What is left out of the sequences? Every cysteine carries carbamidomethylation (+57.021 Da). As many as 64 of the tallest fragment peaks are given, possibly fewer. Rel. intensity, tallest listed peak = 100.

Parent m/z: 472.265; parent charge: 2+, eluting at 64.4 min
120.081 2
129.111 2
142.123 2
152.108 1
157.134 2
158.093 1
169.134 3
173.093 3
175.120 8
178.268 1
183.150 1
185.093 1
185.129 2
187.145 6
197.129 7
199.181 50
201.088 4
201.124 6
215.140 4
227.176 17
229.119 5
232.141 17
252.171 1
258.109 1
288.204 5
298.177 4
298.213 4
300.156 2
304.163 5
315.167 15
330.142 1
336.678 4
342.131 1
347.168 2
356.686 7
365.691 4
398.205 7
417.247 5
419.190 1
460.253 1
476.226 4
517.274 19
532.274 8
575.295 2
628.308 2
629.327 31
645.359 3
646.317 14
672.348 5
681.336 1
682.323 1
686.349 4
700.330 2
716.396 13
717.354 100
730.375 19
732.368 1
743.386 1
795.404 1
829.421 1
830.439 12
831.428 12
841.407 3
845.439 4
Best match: LIANIEDR [0.98]
Calculated monoisotopic mass: 942.5134 Da; Matched intensity: 47%; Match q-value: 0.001; Protein: Bifunctional uridylyltransferase/uridylyl-removing enzyme (glnD, B3PZC7); Residues: 541-548; Precursor neutral mass: 942.515 Da; Order not fixed by the main ion series: E6-D7
Matched peaks: y1 at 175.12; y3 at 419.19; y4 at 532.27; y5 at 646.32; y6 at 717.35; y7 at 830.44; b2 at 227.18; b3 at 298.21; y1-NH3 at 158.09; y5-H2O at 628.31; y6-NH3 at 700.33; a2 at 199.18; IA-CO internal at 157.13; IA internal at 185.13

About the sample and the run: Biological source: Rhizobium etli CFN 42. Recorded for this sample: strain: CFN42; material: free-living cells; setting: free-living culture; time: 6 h growth; medium: minimal medium with ammonium chloride and succinate. Peptides were generated by digestion with trypsin. Fragmentation was carried out by HCD, with LTQ as the instrument.